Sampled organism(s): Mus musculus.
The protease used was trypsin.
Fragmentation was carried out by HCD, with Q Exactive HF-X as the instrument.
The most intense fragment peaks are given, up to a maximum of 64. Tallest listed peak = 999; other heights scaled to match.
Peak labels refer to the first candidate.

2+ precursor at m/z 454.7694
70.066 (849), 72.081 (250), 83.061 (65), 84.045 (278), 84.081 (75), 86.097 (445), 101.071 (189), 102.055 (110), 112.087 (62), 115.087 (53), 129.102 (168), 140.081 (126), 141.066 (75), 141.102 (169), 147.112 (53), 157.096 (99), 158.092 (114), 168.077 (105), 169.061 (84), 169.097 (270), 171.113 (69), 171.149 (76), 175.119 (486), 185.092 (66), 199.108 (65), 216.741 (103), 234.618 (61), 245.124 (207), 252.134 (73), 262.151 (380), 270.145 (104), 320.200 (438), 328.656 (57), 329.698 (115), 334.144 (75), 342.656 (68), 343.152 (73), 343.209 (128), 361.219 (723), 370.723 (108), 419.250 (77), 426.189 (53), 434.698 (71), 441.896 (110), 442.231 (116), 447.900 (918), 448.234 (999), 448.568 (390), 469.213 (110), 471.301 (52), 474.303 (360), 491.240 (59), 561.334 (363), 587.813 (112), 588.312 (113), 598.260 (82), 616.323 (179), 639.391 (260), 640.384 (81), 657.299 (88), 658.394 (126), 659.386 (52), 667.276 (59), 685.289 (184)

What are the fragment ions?
  175.12 y1+
  343.21 y3+
  471.30 y4+
  639.39 y6+
  320.20 y6++
  370.72 y7++
  419.25 y8++
  169.10 b2+
  270.15 b3+
  158.09 y1-NH3+
  252.13 b3-H2O+
  141.10 a2+
  70.07 immonium P
  84.08 immonium K-NH3
  112.09 immonium R-NH3

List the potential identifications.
{"APTPAKPAR": 0.99}